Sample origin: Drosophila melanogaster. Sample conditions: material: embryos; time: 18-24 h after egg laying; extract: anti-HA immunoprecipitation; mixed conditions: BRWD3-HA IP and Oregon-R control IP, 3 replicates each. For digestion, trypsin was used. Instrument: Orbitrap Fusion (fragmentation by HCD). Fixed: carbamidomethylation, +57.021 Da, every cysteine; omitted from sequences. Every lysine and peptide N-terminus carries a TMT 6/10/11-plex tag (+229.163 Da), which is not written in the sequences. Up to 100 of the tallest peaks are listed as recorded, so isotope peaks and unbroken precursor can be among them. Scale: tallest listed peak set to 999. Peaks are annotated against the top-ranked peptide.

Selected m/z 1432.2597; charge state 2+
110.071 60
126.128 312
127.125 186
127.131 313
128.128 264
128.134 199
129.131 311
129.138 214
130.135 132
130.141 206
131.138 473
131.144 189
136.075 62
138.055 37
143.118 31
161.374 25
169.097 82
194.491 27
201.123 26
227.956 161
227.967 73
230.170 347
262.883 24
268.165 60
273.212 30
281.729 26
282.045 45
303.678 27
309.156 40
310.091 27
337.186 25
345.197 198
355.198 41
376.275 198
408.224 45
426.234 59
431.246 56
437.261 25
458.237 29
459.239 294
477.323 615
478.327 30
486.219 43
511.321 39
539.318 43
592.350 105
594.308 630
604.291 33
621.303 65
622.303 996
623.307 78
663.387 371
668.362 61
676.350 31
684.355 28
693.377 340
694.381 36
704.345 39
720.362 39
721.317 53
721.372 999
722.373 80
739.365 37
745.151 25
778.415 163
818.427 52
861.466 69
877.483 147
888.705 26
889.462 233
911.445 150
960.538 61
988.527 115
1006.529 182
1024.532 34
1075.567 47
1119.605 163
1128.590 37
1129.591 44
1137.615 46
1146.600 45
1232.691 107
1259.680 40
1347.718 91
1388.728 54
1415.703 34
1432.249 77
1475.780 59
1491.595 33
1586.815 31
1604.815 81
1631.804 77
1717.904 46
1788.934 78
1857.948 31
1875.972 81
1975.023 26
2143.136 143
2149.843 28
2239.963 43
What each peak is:
376.275	y1+
477.323	y2+
592.350	y3+
663.387	y4+
778.415	y5+
877.483	y6+
1006.529	y7+
1119.605	y8+
1232.691	y9+
1347.718	y10+
1475.780	y11+
1604.815	y12+
1717.904	y13+
1788.934	y14+
1875.972	y15+
2143.136	y18+
345.197	b1+
459.239	b2+
622.303	b3+
721.372	b4+
818.427	b5+
889.462	b6+
988.527	b7+
1075.567	b8+
1146.600	b9+
1259.680	b10+
1388.728	b11+
1631.804	b13+
1586.815	y12-H2O+
604.291	b3-H2O+
704.345	b4-NH3+
1128.590	b9-H2O+
431.246	a2+
594.308	a3+
693.377	a4+
861.466	a6+
960.538	a7+
1432.249	precursor++
169.097	internal PA
268.165	internal VPA
355.198	internal PAVS
426.234	internal PAVSA
486.219	internal LEQD
539.318	internal PAVSAL
136.075	immonium Y
230.170	whole tag
126.128	reporter
127.125	reporter
127.131	reporter
128.128	reporter
128.134	reporter
129.131	reporter
129.138	reporter
130.135	reporter
130.141	reporter
131.138	reporter
131.144	reporter
478.327	y2+ isotope
623.307	b3+ isotope
694.381	a4+ isotope
722.373	b4+ isotope
1129.591	b9-H2O+ isotope
What it could be: {"DNYVPAVSALEQDIIEVDADTK": "90%"}
Elemental formula: C120[13C]8H205N27[15N]2O44; Monoisotopic mass: 2862.4904 Da; Error: +5.0 ppm; Explained intensity: 87%; From protein: Small ribosomal subunit protein eS17 (RpS17, P17704); Residues: 82-103; Stretches of unproven order: none